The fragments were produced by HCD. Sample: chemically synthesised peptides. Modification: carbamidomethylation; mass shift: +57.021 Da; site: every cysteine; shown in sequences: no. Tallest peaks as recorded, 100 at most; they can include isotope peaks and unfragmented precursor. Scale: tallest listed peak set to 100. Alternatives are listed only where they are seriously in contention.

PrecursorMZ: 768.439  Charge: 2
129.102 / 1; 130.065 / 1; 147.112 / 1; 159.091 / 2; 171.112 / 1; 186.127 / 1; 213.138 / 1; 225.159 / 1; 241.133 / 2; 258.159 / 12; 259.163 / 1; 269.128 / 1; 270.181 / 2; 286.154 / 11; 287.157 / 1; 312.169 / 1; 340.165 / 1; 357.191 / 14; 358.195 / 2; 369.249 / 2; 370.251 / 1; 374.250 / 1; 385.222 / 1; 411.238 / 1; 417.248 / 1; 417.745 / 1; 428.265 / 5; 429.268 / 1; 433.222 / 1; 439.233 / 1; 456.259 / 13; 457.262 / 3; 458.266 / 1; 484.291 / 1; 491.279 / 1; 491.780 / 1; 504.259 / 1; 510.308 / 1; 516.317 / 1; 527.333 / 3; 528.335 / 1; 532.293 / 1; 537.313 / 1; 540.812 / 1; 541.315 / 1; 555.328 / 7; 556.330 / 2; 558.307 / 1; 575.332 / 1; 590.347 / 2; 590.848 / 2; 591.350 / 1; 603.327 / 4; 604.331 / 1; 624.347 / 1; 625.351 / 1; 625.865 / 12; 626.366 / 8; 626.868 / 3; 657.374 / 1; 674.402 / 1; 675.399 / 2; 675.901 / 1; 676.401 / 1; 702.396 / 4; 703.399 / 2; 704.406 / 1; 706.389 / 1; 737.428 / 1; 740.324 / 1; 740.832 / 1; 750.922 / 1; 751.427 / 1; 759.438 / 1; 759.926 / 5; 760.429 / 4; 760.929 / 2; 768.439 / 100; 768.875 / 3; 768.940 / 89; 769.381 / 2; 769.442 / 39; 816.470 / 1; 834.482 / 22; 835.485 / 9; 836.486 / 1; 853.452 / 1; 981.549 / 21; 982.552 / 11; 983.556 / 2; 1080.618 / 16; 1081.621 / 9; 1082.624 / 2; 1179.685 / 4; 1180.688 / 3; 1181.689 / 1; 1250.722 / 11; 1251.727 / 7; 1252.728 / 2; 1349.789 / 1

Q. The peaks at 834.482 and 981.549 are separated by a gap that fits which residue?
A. A residue mass of 147.068, that of phenylalanine (F), matches the observed gap of 147.067.

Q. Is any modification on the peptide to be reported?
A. No.

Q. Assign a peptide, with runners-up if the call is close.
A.
1. WVAVVFPLSYRAK 0.99

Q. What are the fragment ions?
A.
y1-H2O	129.102
y1	147.112
immonium W	159.091
int(VA)	171.112
a2	258.159
a2 13C	259.163
int(VAV)	270.181
b2	286.154
b2 13C	287.157
b3	357.191
b3 13C	358.195
int(VAVV)	369.249
int(VAVV) 13C	370.251
y3	374.250
int(AVVF)	417.248
y7++	417.745
a4	428.265
a4 13C	429.268
b4	456.259
b4 13C	457.262
b4 13C2	458.266
y8++	491.279
y8++ 13C	491.780
a5	527.333
a5 13C	528.335
y4	537.313
y9++	540.812
y9++ 13C	541.315
b5	555.328
b5 13C	556.330
y10++	590.347
y10++ 13C	590.848
y10++ 13C2	591.350
y5	624.347
y5 13C	625.351
y11++	625.865
y11++ 13C	626.366
y11++ 13C2	626.868
a6	674.402
y12++	675.399
y12++ 13C	675.901
y12++ 13C2	676.401
b6	702.396
b6 13C	703.399
b6 13C2	704.406
y6	737.428
prec-H2O++	759.438
prec-NH3++	759.926
prec-NH3++ 13C	760.429
prec-NH3++ 13C2	760.929
prec++	768.439
prec++ 13C	768.940
prec++ 13C2	769.442
y7-H2O	816.470
y7	834.482
y7 13C	835.485
y7 13C2	836.486
y8	981.549
y8 13C	982.552
y8 13C2	983.556
y9	1080.618
y9 13C	1081.621
y9 13C2	1082.624
y10	1179.685
y10 13C	1180.688
y10 13C2	1181.689
y11	1250.722
y11 13C	1251.727
y11 13C2	1252.728
y12	1349.789